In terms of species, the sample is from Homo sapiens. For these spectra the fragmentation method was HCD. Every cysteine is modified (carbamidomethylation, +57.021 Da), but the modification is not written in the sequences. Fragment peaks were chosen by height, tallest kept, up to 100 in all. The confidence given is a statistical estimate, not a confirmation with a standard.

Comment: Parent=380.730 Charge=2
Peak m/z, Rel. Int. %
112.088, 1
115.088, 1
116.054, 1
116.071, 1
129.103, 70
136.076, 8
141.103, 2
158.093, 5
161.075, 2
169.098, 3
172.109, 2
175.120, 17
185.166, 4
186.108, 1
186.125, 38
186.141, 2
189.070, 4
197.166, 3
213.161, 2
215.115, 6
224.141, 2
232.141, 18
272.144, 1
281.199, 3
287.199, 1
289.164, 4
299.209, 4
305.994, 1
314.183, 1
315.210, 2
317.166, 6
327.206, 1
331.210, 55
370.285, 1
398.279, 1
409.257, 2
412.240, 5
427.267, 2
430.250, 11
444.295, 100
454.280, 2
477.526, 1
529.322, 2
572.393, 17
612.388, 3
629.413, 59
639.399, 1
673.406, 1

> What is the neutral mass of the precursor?
Evaluating 2 × (m/z − 1.00728) gives 759.445 Da.

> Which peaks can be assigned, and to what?
y1 +R: 175.120
y2 +G: 232.141
y3 +V: 331.210
y4 +L: 444.295
y5 +K: 572.393
y6 +G: 629.413
y6^2+: 315.210
b2 +MG: 189.070
b3 +K: 317.166
b4 +L: 430.250
b5 +V: 529.322
y1-NH3: 158.093
y2-NH3: 215.115
y3-NH3: 314.183
y4-NH3: 427.267
y6-NH3: 612.388
b4-H2O: 412.240
a2: 161.075
LV-CO internal: 185.166
GK internal: 186.125
LV internal: 213.161
GKL internal: 299.209
GKLV internal: 398.279
immonium R-NH3: 112.088

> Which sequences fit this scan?
MGKLVGR
How sure: 0.99

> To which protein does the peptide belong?
Odorant-binding protein 2a (OBP2A, Q9NY56), residues 125 to 131 (other genes whose proteins hold it: 1).

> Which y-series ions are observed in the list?
y1, y2, y3, y4, y5 and y6.